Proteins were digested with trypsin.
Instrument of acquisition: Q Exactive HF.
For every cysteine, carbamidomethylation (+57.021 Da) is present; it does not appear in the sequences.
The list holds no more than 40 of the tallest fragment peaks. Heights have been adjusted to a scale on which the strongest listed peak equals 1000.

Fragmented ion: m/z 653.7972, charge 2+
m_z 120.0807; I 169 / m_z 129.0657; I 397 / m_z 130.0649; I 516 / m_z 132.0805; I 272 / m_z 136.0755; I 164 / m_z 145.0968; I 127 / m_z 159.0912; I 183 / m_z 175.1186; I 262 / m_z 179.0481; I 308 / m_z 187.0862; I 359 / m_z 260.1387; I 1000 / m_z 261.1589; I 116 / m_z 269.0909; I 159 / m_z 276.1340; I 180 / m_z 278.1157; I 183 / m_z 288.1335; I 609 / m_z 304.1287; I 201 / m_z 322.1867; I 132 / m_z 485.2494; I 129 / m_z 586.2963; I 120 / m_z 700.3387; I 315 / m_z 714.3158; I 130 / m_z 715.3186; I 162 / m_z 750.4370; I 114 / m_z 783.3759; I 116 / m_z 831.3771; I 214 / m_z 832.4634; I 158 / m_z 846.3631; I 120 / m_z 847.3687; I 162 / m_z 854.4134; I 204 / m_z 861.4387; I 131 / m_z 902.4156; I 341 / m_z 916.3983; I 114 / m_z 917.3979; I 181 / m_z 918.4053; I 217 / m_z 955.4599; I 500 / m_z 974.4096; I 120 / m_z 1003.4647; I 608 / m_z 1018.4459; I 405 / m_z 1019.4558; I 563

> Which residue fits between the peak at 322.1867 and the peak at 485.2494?
Observed difference: 163.0627. Matching residue: tyrosine (Y). Residue mass: 163.0633.

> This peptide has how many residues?
It contains 10 residues.

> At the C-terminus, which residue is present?
It is arginine (R).

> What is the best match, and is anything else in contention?
1. TWTAM[Oxidation]NTYFR, probability 99%

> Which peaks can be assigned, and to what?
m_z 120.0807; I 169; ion F immonium / m_z 129.0657; I 397; ion n/a / m_z 130.0649; I 516; ion n/a / m_z 132.0805; I 272; ion n/a / m_z 136.0755; I 164; ion Y immonium / m_z 145.0968; I 127; ion n/a / m_z 159.0912; I 183; ion W immonium / m_z 175.1186; I 262; ion y1 / m_z 179.0481; I 308; ion n/a / m_z 187.0862; I 359; ion n/a / m_z 260.1387; I 1000; ion a2 / m_z 261.1589; I 116; ion n/a / m_z 269.0909; I 159; ion n/a / m_z 276.1340; I 180; ion n/a / m_z 278.1157; I 183; ion n/a / m_z 288.1335; I 609; ion b2 / m_z 304.1287; I 201; ion n/a / m_z 322.1867; I 132; ion y2 / m_z 485.2494; I 129; ion y3 / m_z 586.2963; I 120; ion y4 / m_z 700.3387; I 315; ion y5 / m_z 714.3158; I 130; ion n/a / m_z 715.3186; I 162; ion n/a / m_z 750.4370; I 114; ion n/a / m_z 783.3759; I 116; ion y6-CH4SO / m_z 831.3771; I 214; ion n/a / m_z 832.4634; I 158; ion n/a / m_z 846.3631; I 120; ion n/a / m_z 847.3687; I 162; ion y6 / m_z 854.4134; I 204; ion y7-CH4SO / m_z 861.4387; I 131; ion n/a / m_z 902.4156; I 341; ion n/a / m_z 916.3983; I 114; ion n/a / m_z 917.3979; I 181; ion n/a / m_z 918.4053; I 217; ion y7 / m_z 955.4599; I 500; ion y8-CH4SO / m_z 974.4096; I 120; ion n/a / m_z 1003.4647; I 608; ion n/a / m_z 1018.4459; I 405; ion n/a / m_z 1019.4558; I 563; ion y8

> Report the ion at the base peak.
The peak at m/z 260.1387 belongs to a2, i.e. the first 2 residues (TW), charge 1+, minus CO.

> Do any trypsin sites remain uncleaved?
It has none.

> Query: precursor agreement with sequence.
From the calculated m/z, 653.7979, an error of -1.0 ppm follows.